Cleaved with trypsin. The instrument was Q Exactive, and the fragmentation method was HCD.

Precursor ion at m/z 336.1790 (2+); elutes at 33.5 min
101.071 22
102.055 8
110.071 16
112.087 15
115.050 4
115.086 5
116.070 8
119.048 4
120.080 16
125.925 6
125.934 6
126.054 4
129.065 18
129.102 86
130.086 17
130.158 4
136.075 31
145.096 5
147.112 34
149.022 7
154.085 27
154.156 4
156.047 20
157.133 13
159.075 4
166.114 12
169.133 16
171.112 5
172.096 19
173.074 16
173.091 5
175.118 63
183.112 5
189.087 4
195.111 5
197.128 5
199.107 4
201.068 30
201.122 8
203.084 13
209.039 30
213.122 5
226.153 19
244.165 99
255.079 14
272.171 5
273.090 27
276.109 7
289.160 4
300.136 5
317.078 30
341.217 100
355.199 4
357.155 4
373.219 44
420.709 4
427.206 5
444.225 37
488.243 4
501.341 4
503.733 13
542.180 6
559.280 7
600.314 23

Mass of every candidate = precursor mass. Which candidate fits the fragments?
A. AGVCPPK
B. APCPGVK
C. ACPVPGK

Answer: A
b and y ions matched to peaks: 6 for A, 2 for B and 2 for C.

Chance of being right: 99%
Peak assignments: {"147.112": "y1", "244.165": "y2", "341.217": "y3", "444.225": "y4", "600.314": "y6", "129.065": "b2", "129.102": "y1-H2O", "130.086": "y1-NH3", "226.153": "y2-H2O", "101.071": "a2", "300.136": "internal VCP", "357.155": "internal GVCP"}